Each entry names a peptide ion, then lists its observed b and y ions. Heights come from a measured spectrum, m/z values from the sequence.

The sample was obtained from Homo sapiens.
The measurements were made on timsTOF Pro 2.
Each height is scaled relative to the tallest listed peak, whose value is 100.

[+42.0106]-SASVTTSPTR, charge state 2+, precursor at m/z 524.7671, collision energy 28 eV
{288.119, 69} b3|{488.235, 8} b5|{561.299, 56} y5|
{662.347, 13} y6|{761.415, 100} y7|{773.368, 14} b8|
{848.447, 3} y8|{919.484, 9} y9

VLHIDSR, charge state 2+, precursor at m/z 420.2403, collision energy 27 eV
{262.151, 86} y2|{350.219, 40} b3|{377.178, 100} y3|
{490.262, 83} y4|{627.321, 75} y5|{740.405, 43} y6

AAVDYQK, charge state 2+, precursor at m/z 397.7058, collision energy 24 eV
{242.150, 23} b3|{275.171, 16} y2|{438.235, 38} y3|
{553.262, 64} y4|{648.299, 25} b6|{652.330, 100} y5|
{723.367, 96} y6

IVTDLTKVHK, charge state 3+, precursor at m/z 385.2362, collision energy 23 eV
{284.172, 14} y2|{363.237, 24} y6++|{383.240, 16} y3|
{420.751, 23} y7++|{429.234, 12} b4|{471.274, 100} y8++|
{504.298, 12} b9++|{511.335, 14} y4|{520.809, 62} y9++|
{612.383, 23} y5|{643.366, 5} b6|{725.467, 32} y6|
{840.494, 21} y7|{941.541, 21} y8

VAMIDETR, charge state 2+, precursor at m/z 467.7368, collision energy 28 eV
{276.167, 35} y2|{302.153, 19} b3|{405.209, 64} y3|
{415.237, 12} b4|{520.236, 65} y4|{530.264, 22} b5|
{633.320, 100} y5|{764.361, 71} y6|{835.398, 92} y7

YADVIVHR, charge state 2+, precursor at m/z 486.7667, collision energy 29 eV
{235.108, 13} b2|{312.178, 16} y2|{350.135, 36} b3|
{411.246, 48} y3|{449.203, 12} b4|{524.330, 46} y4|
{562.287, 4} b5|{623.399, 43} y5|{661.356, 6} b6|
{738.426, 100} y6|{798.414, 3} b7|{809.463, 34} y7

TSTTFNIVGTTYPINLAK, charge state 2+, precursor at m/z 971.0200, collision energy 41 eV
{391.182, 90} b4|{652.294, 14} b6|{655.414, 100} y6|
{765.378, 12} b7|{818.477, 35} y7|{864.446, 86} b8|
{919.525, 62} y8|{1020.572, 65} y9|{1022.515, 37} b10|
{1077.594, 85} y10|{1176.662, 54} y11|{1610.806, 58} b15

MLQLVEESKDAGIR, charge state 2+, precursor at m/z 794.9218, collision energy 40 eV
{288.203, 30} y2|{345.224, 25} y3|{373.190, 51} b3|
{416.262, 63} y4|{486.274, 37} b4|{531.289, 27} y5|
{585.343, 55} b5|{659.383, 34} y6|{714.385, 23} b6|
{746.416, 100} y7|{843.428, 32} b7|{875.458, 41} y8|
{930.460, 6} b8|{1004.501, 70} y9|{1058.555, 15} b9|
{1103.569, 63} y10|{1173.582, 50} b10|{1216.653, 15} y11|
{1244.619, 24} b11|{1344.712, 6} y12

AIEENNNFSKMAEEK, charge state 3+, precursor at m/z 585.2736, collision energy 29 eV
{276.155, 32} y2|{411.705, 39} y7++|{485.239, 34} y8++|
{599.282, 17} y10++|{607.276, 30} y5|{656.304, 41} y11++|
{720.825, 100} y12++|{785.342, 47} b7|{785.346, 47} y13++|
{822.403, 31} y7|{969.471, 41} y8|{1197.557, 8} y10

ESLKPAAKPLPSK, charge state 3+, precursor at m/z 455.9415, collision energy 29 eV
{217.082, 3} b2|{234.145, 18} y2|{271.171, 4} y5++|
{331.198, 100} y3|{370.737, 6} y7++|{406.255, 5} y8++|
{413.245, 4} b8++|{444.282, 45} y4|{454.782, 19} y9++|
{458.261, 10} b4|{461.771, 6} b9++|{518.313, 10} b10++|
{518.829, 15} y10++|{541.334, 72} y5|{555.314, 12} b5|
{566.840, 6} b11++|{575.371, 11} y11++|{610.356, 6} b12++|
{618.887, 6} y12++|{626.351, 8} b6|{669.429, 7} y6|
{697.388, 13} b7|{740.466, 7} y7|{811.504, 8} y8|
{825.483, 4} b8|{908.556, 13} y9|{922.536, 2} b9|
{1035.620, 2} b10|{1036.651, 5} y10

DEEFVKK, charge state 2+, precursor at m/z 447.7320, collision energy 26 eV
{275.208, 42} y2|{374.119, 37} b3|{521.188, 34} b4|
{521.345, 28} y4|{620.256, 31} b5|{650.387, 100} y5|
{779.430, 32} y6

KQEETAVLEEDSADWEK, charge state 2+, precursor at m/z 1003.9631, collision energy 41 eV
{462.235, 40} y3|{515.246, 69} b4|{616.294, 89} b5|
{687.331, 97} b6|{735.331, 81} y6|{786.399, 14} b7|
{899.483, 100} b8|{1028.526, 71} b9|{1108.443, 40} y9|
{1157.568, 14} b10|{1430.665, 33} b13

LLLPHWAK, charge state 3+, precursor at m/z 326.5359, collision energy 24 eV
{271.148, 82} y4++|{319.674, 63} y5++|{404.229, 68} y3|
{541.288, 10} y4|{638.341, 100} y5|{751.425, 52} y6

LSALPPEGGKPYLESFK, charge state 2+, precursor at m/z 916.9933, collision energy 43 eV
{272.160, 100} b3|{381.213, 28} y3|{385.245, 31} b4|
{623.340, 19} y5|{708.393, 15} b7|{822.436, 31} b9|
{883.456, 12} y7|{1011.551, 6} y8|{1125.594, 27} y10|
{1351.689, 12} y12|{1448.742, 16} y13